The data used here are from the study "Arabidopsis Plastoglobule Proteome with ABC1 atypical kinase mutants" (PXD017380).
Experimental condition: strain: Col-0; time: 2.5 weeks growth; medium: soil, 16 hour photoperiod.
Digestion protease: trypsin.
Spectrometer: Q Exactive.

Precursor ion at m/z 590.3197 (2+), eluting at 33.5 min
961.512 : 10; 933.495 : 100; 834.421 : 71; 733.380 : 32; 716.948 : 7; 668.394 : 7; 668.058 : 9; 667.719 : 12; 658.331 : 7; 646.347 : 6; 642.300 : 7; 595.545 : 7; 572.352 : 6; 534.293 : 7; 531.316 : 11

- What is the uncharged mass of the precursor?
  The calculation (m/z − 1.00728) × 2 returns 1178.625 Da.

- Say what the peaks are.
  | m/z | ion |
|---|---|
| 531.316 | y5 |
| 646.347 | y6 |
| 733.380 | y7 |
| 834.421 | y8 |
| 933.495 | y9 |
| 534.293 | b5 |

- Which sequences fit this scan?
  FVVTSN(deam)GDVLK (confident)

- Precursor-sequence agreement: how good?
  The expected m/z is 590.3164, making the error +5.5 ppm.

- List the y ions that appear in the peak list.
  y5, y6, y7, y8 and y9.